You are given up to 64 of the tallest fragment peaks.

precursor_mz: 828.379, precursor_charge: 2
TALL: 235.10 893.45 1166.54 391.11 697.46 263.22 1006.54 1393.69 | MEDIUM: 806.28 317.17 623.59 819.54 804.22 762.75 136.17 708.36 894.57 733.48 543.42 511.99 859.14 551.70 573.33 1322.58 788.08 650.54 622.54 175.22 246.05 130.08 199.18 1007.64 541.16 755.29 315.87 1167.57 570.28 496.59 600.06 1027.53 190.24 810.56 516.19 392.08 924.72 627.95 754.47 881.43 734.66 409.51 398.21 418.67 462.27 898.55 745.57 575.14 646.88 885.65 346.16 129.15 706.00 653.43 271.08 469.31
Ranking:
1. YVAGVC(+57.02)IC(+57.02)NDLSER - 0.99
Chemical formula: C68H110N20O24S2
Calculated monoisotopic mass: 1654.7443 Da
Backbone bonds with an ion: 8 of 13
Residues whose order the peaks leave open: Y1-V2, G4-V5, N9-L11, S12-E13
Assigned peaks: y1 = 175.22 | a2 = 235.10 | b2 = 263.22 | y3 = 391.11 | y3 isotope = 392.08 | a5 = 462.27 | y12(2+) = 697.46 | y6 = 733.48 | y6 isotope = 734.66 | prec-18(2+) = 819.54 | y7 = 893.45 | y7 isotope = 894.57 | y8 = 1006.54 | y8 isotope = 1007.64 | y9 = 1166.54 | y9 isotope = 1167.57 | y11 = 1322.58 | y12 = 1393.69

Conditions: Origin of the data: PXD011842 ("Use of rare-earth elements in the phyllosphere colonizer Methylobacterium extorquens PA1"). The biological material was derived from Methylorubrum extorquens PA1. Sample details: strain: PA1; material: bacterial cells; setting: in planta (Arabidopsis thaliana phyllosphere). Digested with trypsin. Spectra were acquired by HCD fragmentation; the instrument was Orbitrap Fusion. Fragment tolerance: 0.5 m/z.